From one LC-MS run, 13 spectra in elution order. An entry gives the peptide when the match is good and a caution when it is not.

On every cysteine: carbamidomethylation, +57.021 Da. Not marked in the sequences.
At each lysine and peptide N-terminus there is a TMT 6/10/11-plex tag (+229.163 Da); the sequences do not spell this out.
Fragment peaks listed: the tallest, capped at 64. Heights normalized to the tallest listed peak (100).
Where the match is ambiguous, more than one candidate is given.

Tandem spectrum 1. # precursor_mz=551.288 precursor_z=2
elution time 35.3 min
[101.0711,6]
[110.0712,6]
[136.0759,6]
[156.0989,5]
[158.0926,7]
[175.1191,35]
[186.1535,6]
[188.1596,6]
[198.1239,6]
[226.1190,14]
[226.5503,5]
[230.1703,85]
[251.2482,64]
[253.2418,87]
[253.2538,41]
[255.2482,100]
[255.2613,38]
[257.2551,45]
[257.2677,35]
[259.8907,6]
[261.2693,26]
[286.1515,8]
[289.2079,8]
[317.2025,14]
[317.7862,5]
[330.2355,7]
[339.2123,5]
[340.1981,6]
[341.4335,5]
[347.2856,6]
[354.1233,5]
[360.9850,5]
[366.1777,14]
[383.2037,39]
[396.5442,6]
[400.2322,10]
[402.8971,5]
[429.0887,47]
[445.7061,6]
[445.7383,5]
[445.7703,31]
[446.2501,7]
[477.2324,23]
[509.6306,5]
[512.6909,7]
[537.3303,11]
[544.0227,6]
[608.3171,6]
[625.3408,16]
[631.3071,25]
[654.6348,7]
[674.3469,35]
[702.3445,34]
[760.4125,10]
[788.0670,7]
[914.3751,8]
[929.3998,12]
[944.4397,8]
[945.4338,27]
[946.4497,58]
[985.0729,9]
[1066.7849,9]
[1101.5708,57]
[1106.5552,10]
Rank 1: SCPGAPQR [0.65]
Assignments: 175.1191 (y1) | 400.2322 (y3) | 625.3408 (y6) | 317.2025 (b1) | 477.2324 (b2) | 631.3071 (b4) | 702.3445 (b5) | 158.0926 (y1-17) | 286.1515 (y2-17) | 383.2037 (y3-17) | 608.3171 (y6-17) | 289.2079 (a1) | 674.3469 (a5) | 1101.5708 (prec) | 101.0711 (Q immonium) | 230.1703 (tag ion)

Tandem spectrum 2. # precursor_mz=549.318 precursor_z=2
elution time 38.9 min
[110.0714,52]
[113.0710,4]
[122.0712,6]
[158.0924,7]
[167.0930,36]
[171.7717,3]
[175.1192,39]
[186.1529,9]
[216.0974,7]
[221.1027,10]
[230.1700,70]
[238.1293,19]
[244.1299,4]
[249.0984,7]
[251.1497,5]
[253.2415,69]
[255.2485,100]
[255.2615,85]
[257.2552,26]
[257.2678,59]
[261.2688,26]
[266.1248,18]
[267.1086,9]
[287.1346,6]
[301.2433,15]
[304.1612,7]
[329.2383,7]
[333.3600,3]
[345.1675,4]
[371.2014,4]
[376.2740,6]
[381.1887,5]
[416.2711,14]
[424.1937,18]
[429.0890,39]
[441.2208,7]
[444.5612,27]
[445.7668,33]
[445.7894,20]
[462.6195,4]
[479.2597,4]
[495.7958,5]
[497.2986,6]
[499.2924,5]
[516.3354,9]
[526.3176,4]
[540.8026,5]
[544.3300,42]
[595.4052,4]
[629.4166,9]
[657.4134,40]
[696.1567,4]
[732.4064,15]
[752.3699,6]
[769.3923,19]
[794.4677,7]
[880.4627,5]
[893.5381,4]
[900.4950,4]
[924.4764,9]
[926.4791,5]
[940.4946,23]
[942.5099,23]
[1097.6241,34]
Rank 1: VSQLHER [0.85]
Formula: C44[13C]4H81N14[15N]O14
Theoretical neutral mass: 1096.6192 Da
From protein: Phosphoglucomutase 1 (A0A3Q2CA10)
Position in protein: 545-551
Taxon: Cyprinodon variegatus
Order taken from the database: none
Assignments: 175.1192 (y1) | 304.1612 (y2) | 441.2208 (y3) | 769.3923 (y6) | 329.2383 (b1) | 416.2711 (b2) | 544.3300 (b3) | 657.4134 (b4) | 794.4677 (b5) | 158.0924 (y1-17) | 287.1346 (y2-17) | 424.1937 (y3-17) | 752.3699 (y6-17) | 526.3176 (b3-18) | 301.2433 (a1) | 516.3354 (a3) | 629.4166 (a4) | 540.8026 (prec-17^2) | 1097.6241 (prec) | 110.0714 (H immonium) | 230.1700 (tag ion)

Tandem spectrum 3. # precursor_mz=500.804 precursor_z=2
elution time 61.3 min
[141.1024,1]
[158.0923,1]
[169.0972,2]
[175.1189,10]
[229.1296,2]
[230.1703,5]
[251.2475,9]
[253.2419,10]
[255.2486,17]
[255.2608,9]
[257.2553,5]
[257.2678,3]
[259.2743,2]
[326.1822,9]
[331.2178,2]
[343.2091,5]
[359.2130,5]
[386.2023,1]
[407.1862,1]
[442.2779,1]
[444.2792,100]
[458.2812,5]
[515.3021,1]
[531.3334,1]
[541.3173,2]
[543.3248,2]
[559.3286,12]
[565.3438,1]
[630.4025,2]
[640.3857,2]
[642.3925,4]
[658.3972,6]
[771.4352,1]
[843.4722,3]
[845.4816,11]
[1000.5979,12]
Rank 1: EVTVPAR [0.85]
Formula: C41[13C]4H78N11[15N]O13
Theoretical neutral mass: 999.5916 Da
From protein: Beta-glucuronidase (A0A3Q2D076)
Position in protein: 98-104
Taxon: Cyprinodon variegatus
Order taken from the database: P5-A6
Assignments: 175.1189 (y1) | 343.2091 (y3) | 442.2779 (y4) | 543.3248 (y5) | 642.3925 (y6) | 359.2130 (b1) | 458.2812 (b2) | 559.3286 (b3) | 658.3972 (b4) | 158.0923 (y1-17) | 229.1296 (y2-17) | 326.1822 (y3-17) | 541.3173 (b3-18) | 640.3857 (b4-18) | 331.2178 (a1) | 531.3334 (a3) | 630.4025 (a4) | 1000.5979 (prec) | 230.1703 (tag ion)

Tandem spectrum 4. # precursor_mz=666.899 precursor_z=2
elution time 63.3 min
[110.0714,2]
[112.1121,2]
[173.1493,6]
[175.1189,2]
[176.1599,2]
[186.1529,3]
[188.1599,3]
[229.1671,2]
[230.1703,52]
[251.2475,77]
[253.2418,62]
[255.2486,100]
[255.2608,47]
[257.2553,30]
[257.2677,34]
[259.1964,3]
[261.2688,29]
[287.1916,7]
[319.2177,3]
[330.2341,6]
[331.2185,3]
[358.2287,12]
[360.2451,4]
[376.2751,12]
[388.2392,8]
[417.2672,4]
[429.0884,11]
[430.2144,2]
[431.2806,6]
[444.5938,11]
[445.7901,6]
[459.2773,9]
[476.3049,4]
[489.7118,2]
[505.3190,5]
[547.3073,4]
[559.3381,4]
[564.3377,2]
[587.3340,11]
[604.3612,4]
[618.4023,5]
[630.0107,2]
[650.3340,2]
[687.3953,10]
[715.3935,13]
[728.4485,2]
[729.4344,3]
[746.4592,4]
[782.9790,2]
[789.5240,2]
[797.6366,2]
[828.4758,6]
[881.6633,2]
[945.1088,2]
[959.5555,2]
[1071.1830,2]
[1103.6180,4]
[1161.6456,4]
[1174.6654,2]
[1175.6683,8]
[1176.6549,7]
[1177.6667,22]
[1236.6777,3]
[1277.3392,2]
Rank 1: GTAQQLEK [0.90]
Formula: C52[13C]8H103N13[15N]2O18
Theoretical neutral mass: 1331.7815 Da
From protein: Far upstream element (FUSE) binding protein 3 (A0A3Q2GME0)
Position in protein: 413-420
Taxon: Cyprinodon variegatus
Order taken from the database: none
Assignments: 376.2751 (y1) | 505.3190 (y2) | 618.4023 (y3) | 746.4592 (y4) | 287.1916 (b1) | 388.2392 (b2) | 459.2773 (b3) | 587.3340 (b4) | 715.3935 (b5) | 828.4758 (b6) | 728.4485 (y4-18) | 729.4344 (y4-17) | 259.1964 (a1) | 360.2451 (a2) | 431.2806 (a3) | 559.3381 (a4) | 687.3953 (a5) | 230.1703 (tag ion)

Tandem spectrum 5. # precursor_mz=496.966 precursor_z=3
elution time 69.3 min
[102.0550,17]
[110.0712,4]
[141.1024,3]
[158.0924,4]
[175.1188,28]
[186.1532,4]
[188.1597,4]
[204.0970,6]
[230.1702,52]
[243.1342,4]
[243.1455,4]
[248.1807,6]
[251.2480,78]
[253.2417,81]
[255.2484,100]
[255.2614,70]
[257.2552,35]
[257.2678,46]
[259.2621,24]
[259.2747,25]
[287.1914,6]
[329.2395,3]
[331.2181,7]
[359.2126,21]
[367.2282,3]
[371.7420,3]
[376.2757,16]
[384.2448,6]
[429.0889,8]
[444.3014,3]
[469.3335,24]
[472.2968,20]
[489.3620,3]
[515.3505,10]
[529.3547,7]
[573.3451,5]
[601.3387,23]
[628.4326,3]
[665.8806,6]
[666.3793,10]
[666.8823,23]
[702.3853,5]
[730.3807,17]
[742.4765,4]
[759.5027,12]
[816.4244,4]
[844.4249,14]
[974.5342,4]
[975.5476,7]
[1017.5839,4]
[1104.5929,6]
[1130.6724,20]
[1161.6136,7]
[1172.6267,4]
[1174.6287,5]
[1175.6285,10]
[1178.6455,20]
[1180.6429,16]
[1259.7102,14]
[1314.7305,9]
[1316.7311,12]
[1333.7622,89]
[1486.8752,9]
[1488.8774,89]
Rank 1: EIEENLKR [0.90]
Formula: C59[13C]8H115N15[15N]2O20
Theoretical neutral mass: 1487.8713 Da
From protein: Mitotic spindle positioning (A0A3Q2EB59)
Position in protein: 622-629
Taxon: Cyprinodon variegatus
Order taken from the database: L6-K7
Assignments: 175.1188 (y1) | 759.5027 (y4) | 1017.5839 (y6) | 1130.6724 (y7) | 359.2126 (b1) | 472.2968 (b2) | 601.3387 (b3) | 730.3807 (b4) | 844.4249 (b5) | 158.0924 (y1-17) | 515.3505 (y2-17) | 628.4326 (y3-17) | 742.4765 (y4-17) | 371.7420 (y4-17^2) | 331.2181 (a1) | 444.3014 (a2) | 573.3451 (a3) | 702.3853 (a4) | 816.4244 (a5) | 1488.8774 (prec) | 102.0550 (E immonium) | 230.1702 (tag ion)

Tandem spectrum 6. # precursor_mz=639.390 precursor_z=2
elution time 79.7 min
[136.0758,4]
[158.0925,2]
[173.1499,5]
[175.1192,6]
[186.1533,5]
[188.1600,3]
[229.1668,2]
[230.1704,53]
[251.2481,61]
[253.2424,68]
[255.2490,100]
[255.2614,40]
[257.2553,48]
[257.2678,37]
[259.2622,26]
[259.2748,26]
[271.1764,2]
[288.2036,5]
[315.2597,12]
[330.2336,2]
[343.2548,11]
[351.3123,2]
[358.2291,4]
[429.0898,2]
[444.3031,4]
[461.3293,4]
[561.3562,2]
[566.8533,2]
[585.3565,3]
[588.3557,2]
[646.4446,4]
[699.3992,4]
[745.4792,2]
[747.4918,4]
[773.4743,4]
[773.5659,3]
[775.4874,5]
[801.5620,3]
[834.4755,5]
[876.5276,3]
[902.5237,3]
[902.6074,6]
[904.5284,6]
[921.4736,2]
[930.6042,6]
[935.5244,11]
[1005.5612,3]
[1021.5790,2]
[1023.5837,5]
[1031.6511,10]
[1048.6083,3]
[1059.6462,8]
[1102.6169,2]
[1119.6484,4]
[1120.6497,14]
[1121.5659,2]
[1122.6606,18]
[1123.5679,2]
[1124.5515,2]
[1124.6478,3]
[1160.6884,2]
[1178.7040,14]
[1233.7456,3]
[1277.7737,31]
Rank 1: ITKEETV [0.80]
Assignments: 834.4755 (y5) | 935.5244 (y6) | 343.2548 (b1) | 444.3031 (b2) | 801.5620 (b3) | 930.6042 (b4) | 1059.6462 (b5) | 1160.6884 (b6) | 315.2597 (a1) | 773.5659 (a3) | 902.6074 (a4) | 1031.6511 (a5) | 1277.7737 (prec) | 230.1704 (tag ion)

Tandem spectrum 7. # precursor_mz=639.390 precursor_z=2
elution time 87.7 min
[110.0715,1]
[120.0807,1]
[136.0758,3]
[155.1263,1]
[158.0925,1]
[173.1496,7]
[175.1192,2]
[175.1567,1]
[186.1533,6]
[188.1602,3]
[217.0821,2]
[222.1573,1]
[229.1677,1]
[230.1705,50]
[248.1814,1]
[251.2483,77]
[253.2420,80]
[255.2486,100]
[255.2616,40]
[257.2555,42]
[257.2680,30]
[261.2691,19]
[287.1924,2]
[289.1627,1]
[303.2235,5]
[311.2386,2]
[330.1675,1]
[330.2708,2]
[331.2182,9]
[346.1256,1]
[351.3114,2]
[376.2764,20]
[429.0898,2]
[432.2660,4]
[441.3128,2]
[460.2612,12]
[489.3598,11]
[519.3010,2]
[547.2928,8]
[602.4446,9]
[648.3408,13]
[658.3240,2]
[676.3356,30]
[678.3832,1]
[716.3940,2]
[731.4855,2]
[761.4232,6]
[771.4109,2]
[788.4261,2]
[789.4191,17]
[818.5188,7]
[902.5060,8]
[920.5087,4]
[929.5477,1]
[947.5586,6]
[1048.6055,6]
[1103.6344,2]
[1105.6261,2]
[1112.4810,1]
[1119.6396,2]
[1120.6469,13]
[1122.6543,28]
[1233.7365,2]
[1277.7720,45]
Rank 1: TESELLK [0.45]; alternatively TESEILK [0.45]
I/L variants: identical fragment masses.
Assignments (best match): 376.2764 (y1) | 489.3598 (y2) | 602.4446 (y3) | 731.4855 (y4) | 818.5188 (y5) | 947.5586 (y6) | 331.2182 (b1) | 460.2612 (b2) | 547.2928 (b3) | 676.3356 (b4) | 789.4191 (b5) | 902.5060 (b6) | 929.5477 (y6-18) | 658.3240 (b4-18) | 771.4109 (b5-18) | 303.2235 (a1) | 432.2660 (a2) | 519.3010 (a3) | 648.3408 (a4) | 761.4232 (a5) | 1277.7720 (prec) | 330.1675 (int SEL) | 346.1256 (int ESE) | 230.1705 (tag ion)

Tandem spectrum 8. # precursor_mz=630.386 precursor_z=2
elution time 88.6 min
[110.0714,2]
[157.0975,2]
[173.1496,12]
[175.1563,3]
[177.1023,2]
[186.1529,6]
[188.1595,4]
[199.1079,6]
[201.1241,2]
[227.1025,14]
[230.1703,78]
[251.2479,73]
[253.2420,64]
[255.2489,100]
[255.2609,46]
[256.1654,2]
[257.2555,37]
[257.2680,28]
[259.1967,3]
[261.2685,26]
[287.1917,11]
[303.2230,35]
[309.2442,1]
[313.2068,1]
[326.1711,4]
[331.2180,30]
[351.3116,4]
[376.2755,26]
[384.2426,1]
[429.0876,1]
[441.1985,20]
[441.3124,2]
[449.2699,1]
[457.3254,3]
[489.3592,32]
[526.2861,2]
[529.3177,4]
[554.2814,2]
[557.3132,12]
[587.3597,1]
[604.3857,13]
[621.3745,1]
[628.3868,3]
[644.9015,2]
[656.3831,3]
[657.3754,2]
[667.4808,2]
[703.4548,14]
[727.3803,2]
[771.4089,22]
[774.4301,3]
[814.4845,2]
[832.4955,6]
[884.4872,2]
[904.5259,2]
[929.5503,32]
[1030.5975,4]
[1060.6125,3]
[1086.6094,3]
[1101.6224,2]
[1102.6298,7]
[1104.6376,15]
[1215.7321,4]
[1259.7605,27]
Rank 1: TPEVDIK [0.95]
Formula: C51[13C]8H100N10[15N]2O17
Theoretical neutral mass: 1258.7538 Da
Order taken from the database: none
Assignments: 376.2755 (y1) | 489.3592 (y2) | 604.3857 (y3) | 703.4548 (y4) | 832.4955 (y5) | 929.5503 (y6) | 331.2180 (b1) | 557.3132 (b3) | 656.3831 (b4) | 771.4089 (b5) | 884.4872 (b6) | 587.3597 (y3-17) | 814.4845 (y5-18) | 303.2230 (a1) | 529.3177 (a3) | 628.3868 (a4) | 621.3745 (prec-18^2) | 1259.7605 (prec) | 326.1711 (int PEV) | 441.1985 (int PEVD) | 554.2814 (int PEVDI) | 230.1703 (tag ion)

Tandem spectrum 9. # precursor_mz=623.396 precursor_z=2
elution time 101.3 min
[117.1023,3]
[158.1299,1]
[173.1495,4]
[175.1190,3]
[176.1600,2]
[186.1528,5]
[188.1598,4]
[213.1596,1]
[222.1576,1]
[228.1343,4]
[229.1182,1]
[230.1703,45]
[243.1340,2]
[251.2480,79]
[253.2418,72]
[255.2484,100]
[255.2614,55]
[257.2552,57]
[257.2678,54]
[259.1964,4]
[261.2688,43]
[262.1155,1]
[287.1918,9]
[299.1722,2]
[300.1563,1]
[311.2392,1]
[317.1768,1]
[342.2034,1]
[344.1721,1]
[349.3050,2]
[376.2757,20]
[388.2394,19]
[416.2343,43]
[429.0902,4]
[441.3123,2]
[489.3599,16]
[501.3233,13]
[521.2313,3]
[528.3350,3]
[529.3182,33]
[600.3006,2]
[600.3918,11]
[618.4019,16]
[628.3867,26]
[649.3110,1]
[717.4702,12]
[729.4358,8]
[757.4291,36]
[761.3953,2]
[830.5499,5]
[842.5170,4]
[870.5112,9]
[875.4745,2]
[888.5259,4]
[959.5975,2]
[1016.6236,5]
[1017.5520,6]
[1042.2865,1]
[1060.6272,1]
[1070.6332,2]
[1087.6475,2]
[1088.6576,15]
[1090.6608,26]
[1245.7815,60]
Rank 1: GEIVELK [0.90]
Formula: C51[13C]8H102N10[15N]2O16
Theoretical neutral mass: 1244.7746 Da
Order taken from the database: none
Assignments: 376.2757 (y1) | 489.3599 (y2) | 618.4019 (y3) | 717.4702 (y4) | 830.5499 (y5) | 959.5975 (y6) | 287.1918 (b1) | 416.2343 (b2) | 529.3182 (b3) | 628.3867 (b4) | 757.4291 (b5) | 870.5112 (b6) | 600.3918 (y3-18) | 259.1964 (a1) | 388.2394 (a2) | 501.3233 (a3) | 729.4358 (a5) | 842.5170 (a6) | 1245.7815 (prec) | 342.2034 (int EIV) | 230.1703 (tag ion)

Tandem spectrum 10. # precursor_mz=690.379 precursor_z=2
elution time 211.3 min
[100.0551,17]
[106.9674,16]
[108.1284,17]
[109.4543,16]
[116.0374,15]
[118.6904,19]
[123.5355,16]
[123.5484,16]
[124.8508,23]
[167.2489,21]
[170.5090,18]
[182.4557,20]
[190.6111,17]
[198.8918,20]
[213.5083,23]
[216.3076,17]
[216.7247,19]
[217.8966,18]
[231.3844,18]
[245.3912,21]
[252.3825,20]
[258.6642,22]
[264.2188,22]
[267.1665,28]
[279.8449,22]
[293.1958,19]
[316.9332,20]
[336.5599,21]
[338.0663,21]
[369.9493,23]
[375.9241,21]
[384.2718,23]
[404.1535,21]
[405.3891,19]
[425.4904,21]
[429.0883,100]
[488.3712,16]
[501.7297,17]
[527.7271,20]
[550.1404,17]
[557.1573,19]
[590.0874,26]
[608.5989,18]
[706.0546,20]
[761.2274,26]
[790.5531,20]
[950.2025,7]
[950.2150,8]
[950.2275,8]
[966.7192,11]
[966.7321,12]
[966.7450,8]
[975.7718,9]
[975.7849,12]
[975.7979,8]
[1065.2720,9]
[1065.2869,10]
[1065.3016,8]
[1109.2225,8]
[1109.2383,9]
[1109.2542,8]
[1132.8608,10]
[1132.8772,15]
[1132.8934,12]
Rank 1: no confident match

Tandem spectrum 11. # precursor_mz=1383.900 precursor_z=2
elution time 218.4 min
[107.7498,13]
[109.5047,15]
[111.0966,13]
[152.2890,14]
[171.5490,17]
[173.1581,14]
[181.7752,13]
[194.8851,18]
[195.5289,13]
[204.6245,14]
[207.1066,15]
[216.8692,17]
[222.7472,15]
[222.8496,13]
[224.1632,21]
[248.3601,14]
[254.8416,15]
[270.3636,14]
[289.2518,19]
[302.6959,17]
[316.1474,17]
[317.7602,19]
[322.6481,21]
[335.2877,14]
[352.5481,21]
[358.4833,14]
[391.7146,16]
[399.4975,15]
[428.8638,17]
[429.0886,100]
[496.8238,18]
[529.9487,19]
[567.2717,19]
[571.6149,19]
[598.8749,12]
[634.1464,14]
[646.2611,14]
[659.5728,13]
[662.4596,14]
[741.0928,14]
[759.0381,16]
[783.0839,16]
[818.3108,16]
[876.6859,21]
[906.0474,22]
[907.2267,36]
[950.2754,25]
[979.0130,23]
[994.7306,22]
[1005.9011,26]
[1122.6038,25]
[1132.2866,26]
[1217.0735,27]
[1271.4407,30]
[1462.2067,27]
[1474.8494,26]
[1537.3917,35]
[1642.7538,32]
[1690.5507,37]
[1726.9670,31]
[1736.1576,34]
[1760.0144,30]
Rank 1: unidentified

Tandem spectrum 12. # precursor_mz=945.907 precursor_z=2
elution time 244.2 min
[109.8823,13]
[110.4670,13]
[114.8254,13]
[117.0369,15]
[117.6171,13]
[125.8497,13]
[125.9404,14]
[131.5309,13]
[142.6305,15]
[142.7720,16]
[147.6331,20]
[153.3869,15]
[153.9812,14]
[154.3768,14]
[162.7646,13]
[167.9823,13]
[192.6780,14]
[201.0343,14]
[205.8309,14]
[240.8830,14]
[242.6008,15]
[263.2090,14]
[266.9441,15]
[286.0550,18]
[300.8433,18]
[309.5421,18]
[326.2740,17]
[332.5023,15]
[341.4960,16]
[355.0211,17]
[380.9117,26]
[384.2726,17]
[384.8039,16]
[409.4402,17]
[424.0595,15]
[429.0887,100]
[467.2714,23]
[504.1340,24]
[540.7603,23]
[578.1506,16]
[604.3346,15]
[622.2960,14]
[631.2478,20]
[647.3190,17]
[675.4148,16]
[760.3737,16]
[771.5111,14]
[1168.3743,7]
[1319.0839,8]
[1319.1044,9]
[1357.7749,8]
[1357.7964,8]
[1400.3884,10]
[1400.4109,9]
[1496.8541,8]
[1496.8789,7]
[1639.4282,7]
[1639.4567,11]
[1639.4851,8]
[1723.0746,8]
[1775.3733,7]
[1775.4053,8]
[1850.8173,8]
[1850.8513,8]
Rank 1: no confident match

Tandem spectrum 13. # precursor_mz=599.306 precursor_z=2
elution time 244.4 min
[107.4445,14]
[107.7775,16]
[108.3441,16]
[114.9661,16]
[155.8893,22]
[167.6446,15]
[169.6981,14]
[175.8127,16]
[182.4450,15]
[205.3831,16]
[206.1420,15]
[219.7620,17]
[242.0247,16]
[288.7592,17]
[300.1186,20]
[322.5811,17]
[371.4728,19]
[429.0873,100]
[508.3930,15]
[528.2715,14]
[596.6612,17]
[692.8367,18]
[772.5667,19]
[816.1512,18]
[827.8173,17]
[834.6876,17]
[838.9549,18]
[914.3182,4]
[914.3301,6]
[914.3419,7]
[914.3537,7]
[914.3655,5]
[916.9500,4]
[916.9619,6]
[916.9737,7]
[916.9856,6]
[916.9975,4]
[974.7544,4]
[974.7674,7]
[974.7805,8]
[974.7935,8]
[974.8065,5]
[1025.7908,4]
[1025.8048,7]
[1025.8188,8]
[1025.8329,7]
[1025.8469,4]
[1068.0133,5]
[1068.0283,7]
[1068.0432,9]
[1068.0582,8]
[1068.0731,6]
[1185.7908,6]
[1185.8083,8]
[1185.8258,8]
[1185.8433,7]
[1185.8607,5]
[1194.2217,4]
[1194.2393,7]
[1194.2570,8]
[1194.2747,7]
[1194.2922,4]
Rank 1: none found

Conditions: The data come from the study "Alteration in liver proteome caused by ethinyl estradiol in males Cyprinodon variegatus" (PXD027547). The sample material stems from Cyprinodon variegatus. Sample conditions: run type: fraction series; material: liver; sex: male; TMT mix: 5 ethinyl estradiol 100 ng/L pools and 5 solvent control (DMSO) pools; time: 7 days exposure. Proteolytic enzyme: trypsin. What were the spectra measured on? LTQ Orbitrap Elite.